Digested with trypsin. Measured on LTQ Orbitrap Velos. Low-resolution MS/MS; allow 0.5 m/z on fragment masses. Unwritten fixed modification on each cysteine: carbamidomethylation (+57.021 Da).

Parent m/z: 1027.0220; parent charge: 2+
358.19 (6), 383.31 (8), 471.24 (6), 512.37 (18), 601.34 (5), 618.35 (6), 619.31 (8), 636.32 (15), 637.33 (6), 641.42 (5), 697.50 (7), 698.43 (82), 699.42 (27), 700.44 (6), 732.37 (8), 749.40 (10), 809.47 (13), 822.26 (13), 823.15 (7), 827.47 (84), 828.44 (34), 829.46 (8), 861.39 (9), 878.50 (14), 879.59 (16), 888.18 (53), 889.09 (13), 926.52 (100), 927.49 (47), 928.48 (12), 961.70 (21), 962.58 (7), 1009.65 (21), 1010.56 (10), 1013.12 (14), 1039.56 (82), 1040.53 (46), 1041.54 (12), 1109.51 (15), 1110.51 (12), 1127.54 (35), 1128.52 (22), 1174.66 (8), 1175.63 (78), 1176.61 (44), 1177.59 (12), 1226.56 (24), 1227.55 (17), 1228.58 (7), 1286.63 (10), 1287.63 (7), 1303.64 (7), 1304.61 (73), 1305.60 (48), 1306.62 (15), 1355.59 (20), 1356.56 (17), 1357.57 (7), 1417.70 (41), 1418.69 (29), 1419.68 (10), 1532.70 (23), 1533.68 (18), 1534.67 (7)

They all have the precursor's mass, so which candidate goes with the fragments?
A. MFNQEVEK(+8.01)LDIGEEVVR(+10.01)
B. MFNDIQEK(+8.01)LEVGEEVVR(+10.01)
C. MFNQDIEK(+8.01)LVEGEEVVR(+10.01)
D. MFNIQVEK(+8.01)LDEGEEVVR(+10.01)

C, that is, MFNQDIEK(+8.01)LVEGEEVVR(+10.01). The b and y ions that match come to 15 for A, 14 for B, 19 for C and 11 for D.

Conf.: 0.99
Peak labels: y3+ at 383.31; y4+ at 512.37; b5-H2O+ at 618.35; b5-NH3+ at 619.31; b5+ at 636.32; b5+ 13C at 637.33; y5+ at 641.42; y6+ at 698.43; y6+ 13C at 699.42; b6-NH3+ at 732.37; b6+ at 749.40; y7-H2O+ at 809.47; y7+ at 827.47; y7+ 13C at 828.44; b7-NH3+ at 861.39; b7+ at 878.50; y15++ at 888.18; y8+ at 926.52; y8+ 13C at 927.49; y16++ at 961.70; y9+ at 1039.56; y9+ 13C at 1040.53; b9-H2O+ at 1109.51; b9+ at 1127.54; b9+ 13C at 1128.52; y10+ at 1175.63; y10+ 13C at 1176.61; b10+ at 1226.56; b10+ 13C at 1227.55; y11-H2O+ at 1286.63; y11+ at 1304.61; y11+ 13C at 1305.60; b11+ at 1355.59; b11+ 13C at 1356.56; y12+ at 1417.70; y12+ 13C at 1418.69; y13+ at 1532.70; y13+ 13C at 1533.68